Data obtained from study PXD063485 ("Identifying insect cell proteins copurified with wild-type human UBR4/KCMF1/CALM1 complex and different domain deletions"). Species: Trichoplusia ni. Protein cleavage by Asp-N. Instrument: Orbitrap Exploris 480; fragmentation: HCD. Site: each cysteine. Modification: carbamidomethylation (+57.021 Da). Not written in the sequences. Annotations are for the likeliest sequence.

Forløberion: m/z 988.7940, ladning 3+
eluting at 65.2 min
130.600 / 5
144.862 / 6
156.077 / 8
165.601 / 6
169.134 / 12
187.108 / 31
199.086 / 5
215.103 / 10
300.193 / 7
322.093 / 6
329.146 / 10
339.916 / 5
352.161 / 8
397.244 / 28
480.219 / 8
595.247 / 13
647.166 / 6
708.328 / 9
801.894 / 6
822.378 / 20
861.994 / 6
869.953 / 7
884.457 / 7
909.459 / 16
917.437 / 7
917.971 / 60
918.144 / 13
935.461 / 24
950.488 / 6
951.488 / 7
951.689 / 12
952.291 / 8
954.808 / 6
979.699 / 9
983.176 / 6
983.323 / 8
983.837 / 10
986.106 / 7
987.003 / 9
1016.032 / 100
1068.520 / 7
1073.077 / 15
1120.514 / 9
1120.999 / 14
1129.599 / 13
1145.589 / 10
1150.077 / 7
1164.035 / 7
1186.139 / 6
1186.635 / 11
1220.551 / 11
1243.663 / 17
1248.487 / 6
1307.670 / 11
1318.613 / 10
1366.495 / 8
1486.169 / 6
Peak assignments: 300.193 is y3 +PIA, 397.244 is y4 +P, 801.894 is y14^2, 1220.551 is y22^2, 1318.613 is y24^2 +PV, 215.103 is b2 +DV, 329.146 is b3 +N, 708.328 is b7-H2O, 187.108 is a2
Candidates, best first:
1. DVNPVNSDSSFAEHTNTQHERAMPPIA, 0.90
PTMs: none
Calculated monoisotopic mass: 2963.3468 Da
Matched intensity: 17%
Backbone bonds with an ion: 6 of 26
Protein: Protein furry isoform X1 (LOC113504291, A0A7E5WQ86)
Position in protein: 54-80
Taxon: Trichoplusia ni
Order not fixed by the main ion series: D1-V2, P4-V5, N6-E13, H14-M23, P25-A27